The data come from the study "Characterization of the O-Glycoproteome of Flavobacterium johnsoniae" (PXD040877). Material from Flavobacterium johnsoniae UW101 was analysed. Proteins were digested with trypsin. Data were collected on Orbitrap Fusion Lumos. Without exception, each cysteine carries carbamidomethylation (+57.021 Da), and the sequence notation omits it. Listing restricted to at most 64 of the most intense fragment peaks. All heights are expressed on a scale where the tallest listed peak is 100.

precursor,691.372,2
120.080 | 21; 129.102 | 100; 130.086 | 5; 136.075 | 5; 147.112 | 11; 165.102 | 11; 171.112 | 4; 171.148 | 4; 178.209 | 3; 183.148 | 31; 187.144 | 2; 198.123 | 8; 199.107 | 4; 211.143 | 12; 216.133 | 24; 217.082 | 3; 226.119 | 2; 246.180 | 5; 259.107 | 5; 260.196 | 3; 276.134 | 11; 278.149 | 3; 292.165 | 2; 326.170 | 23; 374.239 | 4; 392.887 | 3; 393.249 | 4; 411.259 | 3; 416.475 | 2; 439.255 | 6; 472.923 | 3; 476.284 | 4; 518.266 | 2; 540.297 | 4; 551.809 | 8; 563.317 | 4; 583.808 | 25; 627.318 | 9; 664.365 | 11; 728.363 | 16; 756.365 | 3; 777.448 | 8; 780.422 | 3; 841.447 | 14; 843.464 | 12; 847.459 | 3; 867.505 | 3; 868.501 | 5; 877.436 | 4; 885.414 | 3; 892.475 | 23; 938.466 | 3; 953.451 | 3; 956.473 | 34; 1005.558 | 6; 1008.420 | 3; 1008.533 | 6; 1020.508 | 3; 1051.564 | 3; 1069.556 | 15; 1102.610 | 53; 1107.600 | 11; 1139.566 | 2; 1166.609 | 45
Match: SKPLDLTSM[+15.9949]FVK (very high)
Theoretical neutral mass: 1380.7323 Da | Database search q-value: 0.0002 | Source protein: Acriflavin resistance protein (Fjoh_2940, A5FFQ9) | Residues: 762-773 | Neutral mass: 1380.729 Da | Order not fixed by the main ion series: S1-K2, S8-M9
Annotated peaks: 120.080 F immonium, 129.102 y1-H2O, 130.086 y1-NH3, 147.112 y1, 198.123 b2-H2O, 199.107 b2-NH3, 216.133 b2, 246.180 y2, 326.170 internal PLD, 393.249 y3, 439.255 internal PLDL, 476.284 y4-CH4SO, 551.809 y10-CH4SO²⁺, 563.317 y5-CH4SO, 583.808 y10²⁺, 627.318 y5, 664.365 y6-CH4SO, 728.363 y6, 777.448 y7-CH4SO, 841.447 y7, 892.475 y8-CH4SO, 938.466 y8-H2O, 956.473 y8, 1005.558 y9-CH4SO, 1069.556 y9, 1102.610 y10-CH4SO, 1166.609 y10